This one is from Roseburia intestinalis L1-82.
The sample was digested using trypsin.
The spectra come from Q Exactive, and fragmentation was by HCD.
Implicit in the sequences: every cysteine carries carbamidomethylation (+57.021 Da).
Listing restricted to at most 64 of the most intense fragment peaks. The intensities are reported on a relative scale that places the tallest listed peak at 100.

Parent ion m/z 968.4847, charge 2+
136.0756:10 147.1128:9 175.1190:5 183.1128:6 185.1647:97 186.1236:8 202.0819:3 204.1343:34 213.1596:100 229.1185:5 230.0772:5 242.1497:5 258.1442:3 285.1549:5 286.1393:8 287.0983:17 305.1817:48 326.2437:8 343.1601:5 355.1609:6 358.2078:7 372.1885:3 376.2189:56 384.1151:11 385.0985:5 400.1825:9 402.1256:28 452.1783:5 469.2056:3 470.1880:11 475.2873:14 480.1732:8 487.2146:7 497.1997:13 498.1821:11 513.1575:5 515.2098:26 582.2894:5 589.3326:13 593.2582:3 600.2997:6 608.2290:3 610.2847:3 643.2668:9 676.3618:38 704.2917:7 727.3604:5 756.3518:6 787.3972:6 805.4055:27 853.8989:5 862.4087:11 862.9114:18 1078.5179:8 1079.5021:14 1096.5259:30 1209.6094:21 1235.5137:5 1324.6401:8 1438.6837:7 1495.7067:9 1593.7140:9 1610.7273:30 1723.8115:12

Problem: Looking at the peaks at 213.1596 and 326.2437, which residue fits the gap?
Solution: That is a gap of 113.0841, so it matches leucine or isoleucine (L/I) (residue mass 113.0841).

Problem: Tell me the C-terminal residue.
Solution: Lysine (K).

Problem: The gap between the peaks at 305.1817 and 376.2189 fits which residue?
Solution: Spacing 71.0372 -> alanine (A), residue mass 71.0371.

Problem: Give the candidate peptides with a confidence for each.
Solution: {"IVLN[+0.9840]GNDLQYESNVATGK": "confident"}

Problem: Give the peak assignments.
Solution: imm Y = 136.0756, y1 = 147.1128, a2 = 185.1647, y2-H2O = 186.1236, int. SN = 202.0819, y2 = 204.1343, b2 = 213.1596, int. LN[+0.9840] = 229.1185, int. ND = 230.0772, int. LQ = 242.1497, int. NVA = 285.1549, int. LN[+0.9840]G = 286.1393, int. N[+0.9840]GN = 287.0983, y3 = 305.1817, b3 = 326.2437, int. NDL = 343.1601, y4-H2O = 358.2078, int. SNVA = 372.1885, y4 = 376.2189, int. LN[+0.9840]GN = 400.1825, int. N[+0.9840]GND = 402.1256, y5 = 475.2873, y6 = 589.3326, y7 = 676.3618, b7 = 727.3604, y8-H2O = 787.3972, y8 = 805.4055, y16-NH3²⁺ = 853.8989, y16²⁺ = 862.4087, y16²⁺ iso1 = 862.9114, y10-H2O = 1078.5179, y10-NH3 = 1079.5021, y10 = 1096.5259, y11 = 1209.6094, y12 = 1324.6401, y13 = 1438.6837, y14 = 1495.7067, y15-NH3 = 1593.7140, y15 = 1610.7273, y16 = 1723.8115